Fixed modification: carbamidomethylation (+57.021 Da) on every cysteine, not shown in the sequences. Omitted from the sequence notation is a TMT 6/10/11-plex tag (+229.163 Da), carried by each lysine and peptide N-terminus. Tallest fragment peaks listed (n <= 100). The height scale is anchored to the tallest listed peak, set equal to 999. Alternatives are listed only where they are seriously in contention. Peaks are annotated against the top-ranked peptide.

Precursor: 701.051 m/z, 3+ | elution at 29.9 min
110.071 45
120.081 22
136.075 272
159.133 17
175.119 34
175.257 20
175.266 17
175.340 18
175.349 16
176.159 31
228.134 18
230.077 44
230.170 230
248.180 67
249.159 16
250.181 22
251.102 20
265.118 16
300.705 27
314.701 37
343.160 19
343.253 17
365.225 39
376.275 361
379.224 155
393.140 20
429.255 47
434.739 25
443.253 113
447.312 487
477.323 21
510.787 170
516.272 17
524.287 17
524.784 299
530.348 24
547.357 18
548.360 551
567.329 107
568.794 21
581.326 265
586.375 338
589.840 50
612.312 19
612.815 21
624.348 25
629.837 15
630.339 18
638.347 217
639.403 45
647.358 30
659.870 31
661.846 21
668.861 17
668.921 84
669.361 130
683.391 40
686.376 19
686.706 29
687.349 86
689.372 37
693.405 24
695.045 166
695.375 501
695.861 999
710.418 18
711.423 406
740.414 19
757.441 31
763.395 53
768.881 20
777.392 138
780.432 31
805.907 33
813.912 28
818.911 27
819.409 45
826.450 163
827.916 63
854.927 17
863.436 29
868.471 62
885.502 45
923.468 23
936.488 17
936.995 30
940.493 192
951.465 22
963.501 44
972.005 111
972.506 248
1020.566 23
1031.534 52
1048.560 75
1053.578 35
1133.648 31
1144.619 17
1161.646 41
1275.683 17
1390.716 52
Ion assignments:
376.275,y(1) +K
447.312,y(2) +A
548.360,y(3) +T
711.423,y(4) +Y
826.450,y(5) +D
940.493,y(6) +N
1053.578,y(7) +L
343.253,b(1) +L
250.181,b(2)^2 +R
314.701,b(3)^2 +E
757.441,b(4) +E
379.224,b(4)^2
885.502,b(5) +Q
443.253,b(5)^2
1048.560,b(6) +Y
524.784,b(6)^2
1161.646,b(7) +L
581.326,b(7)^2
1275.683,b(8) +N
638.347,b(8)^2
1390.716,b(9) +D
695.861,b(9)^2
777.392,b(10)^2 +Y
827.916,b(11)^2 +T
863.436,b(12)^2 +A
530.348,y(3)-H2O
693.405,y(4)-H2O
923.468,y(6)-NH3
740.414,b(4)-NH3
868.471,b(5)-NH3
434.739,b(5)-NH3^2
1031.534,b(6)-NH3
516.272,b(6)-NH3^2
1144.619,b(7)-NH3
629.837,b(8)-NH3^2
687.349,b(9)-NH3^2
768.881,b(10)-NH3^2
818.911,b(11)-H2O^2
819.409,b(11)-NH3^2
854.927,b(12)-NH3^2
1020.566,a(6)
1133.648,a(7)
695.045,prec-H2O^3
695.375,prec-NH3^3
228.134,int(LN)
230.077,int(ND)
265.118,int(YT)
343.160,int(LND)
393.140,int(NDY)
136.075,imm Y
230.170,intact tag
630.339,b(8)-NH3^2 M+1
Ranking:
  LREEQYLNDYTAK (0.99)
PTMs: only the fixed ones
Formula: C88[13C]8H151N21[15N]2O29
Calculated monoisotopic mass: 2100.1257 Da
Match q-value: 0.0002
Precursor neutral mass: 2100.131 Da

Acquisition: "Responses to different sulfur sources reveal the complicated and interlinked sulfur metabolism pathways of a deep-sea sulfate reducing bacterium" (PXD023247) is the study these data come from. Derived from Oceanidesulfovibrio marinus. Sample conditions: run type: fraction series; strain: CS1; material: cells. Protease for the digest: trypsin. MS2 spectra: HCD, acquired on Q Exactive Plus.